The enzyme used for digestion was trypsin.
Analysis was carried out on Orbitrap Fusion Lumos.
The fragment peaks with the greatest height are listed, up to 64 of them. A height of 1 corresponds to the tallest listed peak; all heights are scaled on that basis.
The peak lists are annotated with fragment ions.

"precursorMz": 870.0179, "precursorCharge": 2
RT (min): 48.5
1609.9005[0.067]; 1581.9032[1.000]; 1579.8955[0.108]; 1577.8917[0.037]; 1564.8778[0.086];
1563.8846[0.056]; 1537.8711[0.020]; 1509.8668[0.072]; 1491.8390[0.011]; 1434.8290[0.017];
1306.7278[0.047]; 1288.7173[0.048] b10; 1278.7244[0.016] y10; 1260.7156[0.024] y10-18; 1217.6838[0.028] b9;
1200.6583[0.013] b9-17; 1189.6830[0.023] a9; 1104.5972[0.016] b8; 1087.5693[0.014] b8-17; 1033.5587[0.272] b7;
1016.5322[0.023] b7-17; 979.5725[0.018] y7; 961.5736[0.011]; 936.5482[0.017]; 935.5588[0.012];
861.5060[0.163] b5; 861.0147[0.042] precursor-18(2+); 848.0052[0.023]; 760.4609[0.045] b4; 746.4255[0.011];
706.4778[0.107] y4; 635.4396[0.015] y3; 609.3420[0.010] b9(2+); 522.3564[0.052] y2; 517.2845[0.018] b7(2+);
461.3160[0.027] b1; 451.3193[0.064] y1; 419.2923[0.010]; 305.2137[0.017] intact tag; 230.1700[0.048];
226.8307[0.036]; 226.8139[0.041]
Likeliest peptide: [+304.2071]-RLGETGDAIAK[+304.2071]
Assignment confidence: 99%
Matched intensity: 38% | Cleavages seen: 7 of 10 | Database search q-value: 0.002 | Precursor neutral mass: 1738.021 Da | Cleavage: one end was not made by the enzyme | Order not shown by the fragments: L2-E4, G6-D7